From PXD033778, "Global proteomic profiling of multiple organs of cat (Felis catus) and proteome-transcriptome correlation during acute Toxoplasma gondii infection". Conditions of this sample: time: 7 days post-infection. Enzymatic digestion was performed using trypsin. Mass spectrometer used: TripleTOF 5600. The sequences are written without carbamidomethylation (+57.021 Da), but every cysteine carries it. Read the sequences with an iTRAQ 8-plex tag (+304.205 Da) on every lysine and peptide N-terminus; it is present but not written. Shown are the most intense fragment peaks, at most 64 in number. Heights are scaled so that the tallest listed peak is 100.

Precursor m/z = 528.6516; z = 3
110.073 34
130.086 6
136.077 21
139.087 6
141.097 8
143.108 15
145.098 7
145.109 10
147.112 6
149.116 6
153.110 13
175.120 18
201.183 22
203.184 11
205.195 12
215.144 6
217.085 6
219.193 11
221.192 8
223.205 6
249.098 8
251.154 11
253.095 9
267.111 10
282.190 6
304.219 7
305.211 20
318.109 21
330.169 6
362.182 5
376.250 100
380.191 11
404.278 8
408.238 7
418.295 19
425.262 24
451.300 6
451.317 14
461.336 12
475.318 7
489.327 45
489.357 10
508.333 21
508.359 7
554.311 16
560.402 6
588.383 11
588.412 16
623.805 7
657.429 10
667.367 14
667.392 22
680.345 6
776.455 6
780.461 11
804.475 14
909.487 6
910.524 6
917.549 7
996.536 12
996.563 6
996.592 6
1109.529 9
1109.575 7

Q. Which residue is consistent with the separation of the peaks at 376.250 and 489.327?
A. Subtraction gives 113.077, which matches the residue mass of leucine or isoleucine (L/I) (113.084).

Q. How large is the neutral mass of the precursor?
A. Neutral mass: 1582.933 Da; formula: (m/z − 1.00728) × 3.

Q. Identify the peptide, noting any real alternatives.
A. ALVSELLEHLR (prob. 99%)

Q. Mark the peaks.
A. imm(H) (110.073), y_1 (175.120), internal EH-H2O (249.098), internal EH (267.111), tag ion (305.211), internal SEL (330.169), internal LEH-H2O (362.182), b_1 (376.250), internal LEH (380.191), y_3-NH3 (408.238), y_3 (425.262), a_2 (461.336), b_2 (489.327), y_4 (554.311), a_3 (560.402), b_3 (588.412), b_4-H2O (657.429), y_5 (667.392), y_6 (780.461), b_5 (804.475), b_6 (917.549), y_8 (996.536)

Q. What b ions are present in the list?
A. b1, b2, b3, b5 and b6.

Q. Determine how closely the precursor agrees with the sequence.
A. m/z (calc) = 528.6523; error = -1.2 ppm.

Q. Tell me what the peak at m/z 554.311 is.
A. m/z 554.311 is due to y_4, that is, the last 4 residues (EHLR), charge 1+.